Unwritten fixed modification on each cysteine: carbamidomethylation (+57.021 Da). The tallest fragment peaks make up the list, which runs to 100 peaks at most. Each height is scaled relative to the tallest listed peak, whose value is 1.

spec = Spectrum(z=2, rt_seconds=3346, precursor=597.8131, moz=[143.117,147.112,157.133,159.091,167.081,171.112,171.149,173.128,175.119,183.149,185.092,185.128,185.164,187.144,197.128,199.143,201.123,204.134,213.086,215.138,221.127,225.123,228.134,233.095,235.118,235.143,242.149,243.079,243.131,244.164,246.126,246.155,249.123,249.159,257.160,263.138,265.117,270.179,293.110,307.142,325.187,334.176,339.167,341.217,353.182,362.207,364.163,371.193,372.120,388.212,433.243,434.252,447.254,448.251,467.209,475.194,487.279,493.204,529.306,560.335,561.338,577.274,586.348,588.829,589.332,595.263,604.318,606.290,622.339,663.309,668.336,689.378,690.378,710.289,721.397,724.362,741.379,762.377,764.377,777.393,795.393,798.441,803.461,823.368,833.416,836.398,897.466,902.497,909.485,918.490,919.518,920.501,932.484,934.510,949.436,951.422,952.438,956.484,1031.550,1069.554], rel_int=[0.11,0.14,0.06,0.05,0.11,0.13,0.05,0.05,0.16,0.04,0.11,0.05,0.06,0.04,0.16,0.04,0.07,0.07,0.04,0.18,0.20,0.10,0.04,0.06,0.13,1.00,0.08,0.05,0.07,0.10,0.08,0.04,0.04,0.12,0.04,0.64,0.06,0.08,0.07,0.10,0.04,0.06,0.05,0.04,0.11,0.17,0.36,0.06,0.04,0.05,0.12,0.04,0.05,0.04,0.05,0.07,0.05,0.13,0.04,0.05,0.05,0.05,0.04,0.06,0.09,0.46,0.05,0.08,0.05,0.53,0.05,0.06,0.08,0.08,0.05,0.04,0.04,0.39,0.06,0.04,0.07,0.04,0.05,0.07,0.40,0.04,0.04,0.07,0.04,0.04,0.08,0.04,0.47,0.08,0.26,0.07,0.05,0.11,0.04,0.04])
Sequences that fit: {"YVVAVGLECGK": "confident, 99%"}
Modifications: only the fixed ones; Monoisotopic mass: 1193.6114 Da; Precursor mass error: +0.2 ppm; Explained intensity: 51%; Backbone bonds with an ion: 10 of 10; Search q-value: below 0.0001; Protein: Elongator complex protein 2 (ELP2, Q6IA86)
Fragment assignments: 147.112 (y1 +K), 204.134 (y2 +G), 364.163 (y3 +C), 493.204 (y4 +E), 606.290 (y5 +L), 663.309 (y6 +G), 762.377 (y7 +V), 833.416 (y8 +A), 932.484 (y9 +V), 1031.550 (y10 +V), 263.138 (b2 +YV), 362.207 (b3 +V), 433.243 (b4 +A), 589.332 (b6 +VG), 475.194 (y4-H2O), 235.143 (a2), 561.338 (a6), 143.117 (VA-CO internal), 171.112 (VA internal), 171.149 (VV-CO internal), 199.143 (VV internal), 215.138 (LE-CO internal), 225.123 (LE-H2O internal), 228.134 (AVG internal), 243.131 (LE internal), 270.179 (VVA internal), 341.217 (AVGL internal)

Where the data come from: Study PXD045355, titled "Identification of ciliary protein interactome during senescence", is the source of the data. Biological source: Homo sapiens. Proximity biotinylation (FBF1-BirA or CENEXIN1-APEX2), streptavidin pull-down; BirA samples by SDS-PAGE whole-lane in-gel trypsin digestion, APEX2 samples by on-bead digestion; label-free LC-MS/MS on Q Exactive. Experimental condition: strain: RPTEC/TERT1; material: renal proximal tubular epithelial cells; genotype: APEX2 only; extract: streptavidin enrichment of biotinylated proteins. Protein digestion was performed with trypsin. Note that the instrument was Q Exactive.